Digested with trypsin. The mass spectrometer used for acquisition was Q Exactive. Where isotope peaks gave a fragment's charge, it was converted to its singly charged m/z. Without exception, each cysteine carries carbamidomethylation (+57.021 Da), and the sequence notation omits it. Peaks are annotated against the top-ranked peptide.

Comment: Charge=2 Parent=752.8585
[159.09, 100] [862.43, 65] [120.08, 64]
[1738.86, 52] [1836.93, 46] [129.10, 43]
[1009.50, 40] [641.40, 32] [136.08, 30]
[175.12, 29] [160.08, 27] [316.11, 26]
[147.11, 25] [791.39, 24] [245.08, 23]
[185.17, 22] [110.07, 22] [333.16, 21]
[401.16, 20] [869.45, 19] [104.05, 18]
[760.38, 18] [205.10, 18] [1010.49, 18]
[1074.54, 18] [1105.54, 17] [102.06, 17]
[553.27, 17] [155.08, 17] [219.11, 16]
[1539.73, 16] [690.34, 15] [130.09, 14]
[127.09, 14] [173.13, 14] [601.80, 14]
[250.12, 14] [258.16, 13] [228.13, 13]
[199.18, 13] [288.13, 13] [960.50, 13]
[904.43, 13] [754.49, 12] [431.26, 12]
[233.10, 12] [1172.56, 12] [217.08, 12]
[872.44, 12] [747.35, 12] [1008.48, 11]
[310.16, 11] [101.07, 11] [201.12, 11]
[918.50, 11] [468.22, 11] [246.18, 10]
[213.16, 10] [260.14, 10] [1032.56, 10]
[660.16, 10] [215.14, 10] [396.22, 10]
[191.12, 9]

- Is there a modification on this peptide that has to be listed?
  No, none.

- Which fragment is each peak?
  102.06 is imm E, 120.08 is imm F, 136.08 is imm Y, 175.12 is y1, 191.12 is a2, 219.11 is b2, 316.11 is EEG internal, 333.16 is b3, 690.34 is y6, 791.39 is y7, 862.43 is y8, 1009.50 is y9, 1172.56 is y10

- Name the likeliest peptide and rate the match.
  FANYFATTEEGVR
Match probability: 99%

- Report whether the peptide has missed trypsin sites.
  Count: 0.

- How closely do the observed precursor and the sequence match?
  The calculated m/z comes out at 752.8570, for an error of +2.0 ppm.

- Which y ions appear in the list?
  y1, y6, y7, y8, y9 and y10.